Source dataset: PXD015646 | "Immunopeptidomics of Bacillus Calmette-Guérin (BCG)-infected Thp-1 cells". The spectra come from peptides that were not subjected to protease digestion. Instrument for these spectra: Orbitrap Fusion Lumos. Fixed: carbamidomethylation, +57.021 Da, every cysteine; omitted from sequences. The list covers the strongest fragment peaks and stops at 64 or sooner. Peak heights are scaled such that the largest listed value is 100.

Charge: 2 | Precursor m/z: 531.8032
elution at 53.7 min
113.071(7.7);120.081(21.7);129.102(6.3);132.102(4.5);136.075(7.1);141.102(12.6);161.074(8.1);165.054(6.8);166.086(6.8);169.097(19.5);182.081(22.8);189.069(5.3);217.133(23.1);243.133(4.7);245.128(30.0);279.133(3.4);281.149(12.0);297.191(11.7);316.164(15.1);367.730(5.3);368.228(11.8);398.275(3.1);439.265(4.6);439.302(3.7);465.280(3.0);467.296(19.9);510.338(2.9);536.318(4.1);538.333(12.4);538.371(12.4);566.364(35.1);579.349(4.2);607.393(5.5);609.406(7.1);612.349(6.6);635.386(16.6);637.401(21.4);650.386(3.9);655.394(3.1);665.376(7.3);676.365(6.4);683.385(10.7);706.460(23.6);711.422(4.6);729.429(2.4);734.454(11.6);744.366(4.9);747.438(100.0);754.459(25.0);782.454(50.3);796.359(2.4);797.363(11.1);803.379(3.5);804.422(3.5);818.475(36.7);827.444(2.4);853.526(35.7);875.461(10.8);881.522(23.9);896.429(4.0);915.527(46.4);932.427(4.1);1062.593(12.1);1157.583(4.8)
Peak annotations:
747.438 y7
782.454 b8
915.527 y9
818.475 y8
853.526 a9
566.364 internal PAKAVV
245.128 b2
754.459 a8
881.522 b9
217.133 a2
182.081 y1
120.081 immonium F
467.296 internal PAKAV
169.097 internal PA
316.164 b3
141.102 internal PA-CO
1062.593 precursor
281.149 y2
368.228 internal APAK
297.191 internal PAK
683.385 b7
665.376 b7-H2O
136.075 immonium Y
612.349 b6
579.349 y5
536.318 internal PAPAKA
650.386 y6
398.275 internal KAVV
655.394 a7
465.280 internal PAPAK
Likeliest peptide: FPAPAKAVVY [99%]
Formula: C53H79N11O12
Precursor error: +0.8 ppm
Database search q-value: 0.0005
Measured neutral mass: 1061.592 Da